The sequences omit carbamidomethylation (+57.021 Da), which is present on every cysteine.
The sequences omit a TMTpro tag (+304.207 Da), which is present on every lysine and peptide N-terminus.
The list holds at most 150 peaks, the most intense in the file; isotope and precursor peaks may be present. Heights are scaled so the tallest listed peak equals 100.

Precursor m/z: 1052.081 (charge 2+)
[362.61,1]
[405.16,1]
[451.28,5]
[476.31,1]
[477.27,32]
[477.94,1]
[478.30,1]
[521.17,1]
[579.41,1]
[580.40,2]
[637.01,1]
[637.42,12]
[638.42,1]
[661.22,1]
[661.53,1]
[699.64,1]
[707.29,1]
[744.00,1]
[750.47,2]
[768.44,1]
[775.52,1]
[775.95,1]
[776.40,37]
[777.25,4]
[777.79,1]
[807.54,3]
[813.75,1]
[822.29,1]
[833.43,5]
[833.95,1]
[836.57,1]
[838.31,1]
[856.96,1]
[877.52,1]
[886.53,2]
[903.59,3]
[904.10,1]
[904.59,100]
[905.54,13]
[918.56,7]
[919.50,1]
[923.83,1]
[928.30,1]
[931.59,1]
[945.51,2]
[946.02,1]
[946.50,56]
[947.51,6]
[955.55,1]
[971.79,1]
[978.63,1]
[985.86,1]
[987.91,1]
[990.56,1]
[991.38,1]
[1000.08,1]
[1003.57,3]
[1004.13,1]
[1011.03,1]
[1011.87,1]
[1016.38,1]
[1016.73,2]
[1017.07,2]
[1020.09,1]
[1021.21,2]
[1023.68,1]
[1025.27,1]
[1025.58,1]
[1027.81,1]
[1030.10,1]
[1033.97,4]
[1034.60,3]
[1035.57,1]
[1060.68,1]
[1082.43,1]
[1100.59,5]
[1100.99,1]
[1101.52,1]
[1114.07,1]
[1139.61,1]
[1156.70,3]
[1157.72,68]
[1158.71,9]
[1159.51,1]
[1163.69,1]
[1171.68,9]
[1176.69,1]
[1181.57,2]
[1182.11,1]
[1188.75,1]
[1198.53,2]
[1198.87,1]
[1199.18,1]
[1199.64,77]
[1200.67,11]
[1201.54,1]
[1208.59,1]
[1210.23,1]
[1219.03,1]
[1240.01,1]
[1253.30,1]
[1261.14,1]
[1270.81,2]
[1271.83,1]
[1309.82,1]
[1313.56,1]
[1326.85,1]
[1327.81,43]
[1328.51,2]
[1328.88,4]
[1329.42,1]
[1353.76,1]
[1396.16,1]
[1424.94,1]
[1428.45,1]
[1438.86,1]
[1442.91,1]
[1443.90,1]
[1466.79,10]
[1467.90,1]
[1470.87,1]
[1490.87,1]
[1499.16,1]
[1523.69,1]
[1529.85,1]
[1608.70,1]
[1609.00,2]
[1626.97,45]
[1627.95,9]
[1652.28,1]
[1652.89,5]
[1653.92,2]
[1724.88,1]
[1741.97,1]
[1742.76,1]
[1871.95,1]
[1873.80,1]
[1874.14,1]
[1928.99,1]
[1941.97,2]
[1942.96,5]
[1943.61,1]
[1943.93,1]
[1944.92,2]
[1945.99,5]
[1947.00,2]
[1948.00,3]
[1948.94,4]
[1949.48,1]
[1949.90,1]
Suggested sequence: GDPSDGLPGVPGIGEK (99%)
Chemical formula: C80[13C]14H153N19[15N]4O30; Calculated mass: 2102.1505 Da; Share of listed intensity explained: 81%; Bond coverage: 10 of 15; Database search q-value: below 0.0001; Neutral mass: 2102.147 Da; Order not fixed by the main ion series: G1-D2, P3-D5, P8-G9, G14-E15
Interpreted peaks:
y1 451.28
b2 477.27
y3 637.42
y3 iso1 638.42
y4 750.47
b5 776.40
b5 iso1 777.25
y5 807.54
b6 833.43
y6 904.59
y6 iso1 905.54
a7 918.56
b7 946.50
b7 iso1 947.51
y7 1003.57
b9 1100.59
y9 1157.72
y9 iso1 1158.71
a10 1171.68
b10 1199.64
b10 iso1 1200.67
y11 1327.81
b13 1466.79
b13 iso1 1467.90
y14 1626.97
y14 iso1 1627.95
b15 1652.89
b15 iso1 1653.92

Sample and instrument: The sample comes from Streptomyces formicae. Sample details: material: whole-cell biomass; medium: SFM agar; time: 5 days growth. The protease here was trypsin. Instrument: Orbitrap Eclipse, CID. Fragment m/z values are accurate only to about 0.5.